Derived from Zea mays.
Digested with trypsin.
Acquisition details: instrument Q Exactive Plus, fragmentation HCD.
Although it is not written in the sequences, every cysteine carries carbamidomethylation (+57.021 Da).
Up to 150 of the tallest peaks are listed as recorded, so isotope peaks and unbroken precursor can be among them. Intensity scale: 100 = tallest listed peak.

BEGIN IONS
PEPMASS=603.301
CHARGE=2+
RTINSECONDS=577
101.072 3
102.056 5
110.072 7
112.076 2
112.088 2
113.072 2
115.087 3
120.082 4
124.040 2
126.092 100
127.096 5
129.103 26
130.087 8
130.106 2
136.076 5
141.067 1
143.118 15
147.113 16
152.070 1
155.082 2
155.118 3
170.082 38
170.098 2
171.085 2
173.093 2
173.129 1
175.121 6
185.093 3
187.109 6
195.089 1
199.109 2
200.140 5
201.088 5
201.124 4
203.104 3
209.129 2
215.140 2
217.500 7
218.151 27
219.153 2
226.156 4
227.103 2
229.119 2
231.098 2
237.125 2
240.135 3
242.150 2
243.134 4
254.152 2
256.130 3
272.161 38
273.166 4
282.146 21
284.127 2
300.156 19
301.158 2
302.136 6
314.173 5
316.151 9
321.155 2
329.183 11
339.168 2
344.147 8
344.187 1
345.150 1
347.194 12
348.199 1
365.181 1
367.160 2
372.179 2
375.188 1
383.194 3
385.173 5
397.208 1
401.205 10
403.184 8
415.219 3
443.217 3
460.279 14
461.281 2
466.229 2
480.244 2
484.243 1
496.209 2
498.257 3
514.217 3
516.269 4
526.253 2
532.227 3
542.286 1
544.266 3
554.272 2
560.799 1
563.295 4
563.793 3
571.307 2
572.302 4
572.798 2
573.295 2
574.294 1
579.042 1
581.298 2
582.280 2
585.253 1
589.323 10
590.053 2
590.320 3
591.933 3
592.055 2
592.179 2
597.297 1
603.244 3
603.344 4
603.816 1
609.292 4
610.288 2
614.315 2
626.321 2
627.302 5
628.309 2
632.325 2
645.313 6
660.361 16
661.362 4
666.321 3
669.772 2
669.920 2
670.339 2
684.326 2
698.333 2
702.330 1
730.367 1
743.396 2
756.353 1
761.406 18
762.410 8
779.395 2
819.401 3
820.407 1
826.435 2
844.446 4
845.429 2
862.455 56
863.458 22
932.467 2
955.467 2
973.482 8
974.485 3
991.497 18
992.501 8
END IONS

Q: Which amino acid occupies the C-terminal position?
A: Lysine, i.e. K.

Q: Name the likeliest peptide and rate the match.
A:
  K(+86.00)ETTAELEAK, 0.99

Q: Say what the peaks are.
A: 102.056 imm(E), 129.103 y1-H2O+, 130.087 y1-NH3+, 130.106 y1-H2O+ 13C, 147.113 y1+, 187.109 a1+, 200.140 y2-H2O+, 201.124 y2-NH3+, 218.151 y2+, 219.153 y2+ 13C, 284.127 internal-TAE-H2O, 302.136 internal-TAE, 314.173 internal-AEL, 316.151 a2+, 329.183 y3-H2O+, 344.147 b2+, 345.150 b2+ 13C, 347.194 y3+, 348.199 y3+ 13C, 372.179 internal-ELE, 403.184 internal-ETTA, 415.219 internal-TAEL, 443.217 internal-AELE, 460.279 y4+, 461.281 y4+ 13C, 571.307 y5-H2O+, 589.323 y5+, 590.320 y5+ 13C, 660.361 y6+, 661.362 y6+ 13C, 743.396 y7-H2O+, 761.406 y7+, 762.410 y7+ 13C, 844.446 y8-H2O+, 845.429 y8-NH3+, 862.455 y8+, 863.458 y8+ 13C, 973.482 y9-H2O+, 974.485 y9-H2O+ 13C, 991.497 y9+, 992.501 y9+ 13C

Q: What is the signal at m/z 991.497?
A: The m/z 991.497 peak is y9+, meaning the last 9 residues (ETTAELEAK), charge 1+.

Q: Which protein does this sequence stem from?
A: ATP synthase B chain (B6T0F6), residues 158 to 167 (other genes whose proteins hold it: 4).

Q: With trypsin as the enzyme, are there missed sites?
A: No, none.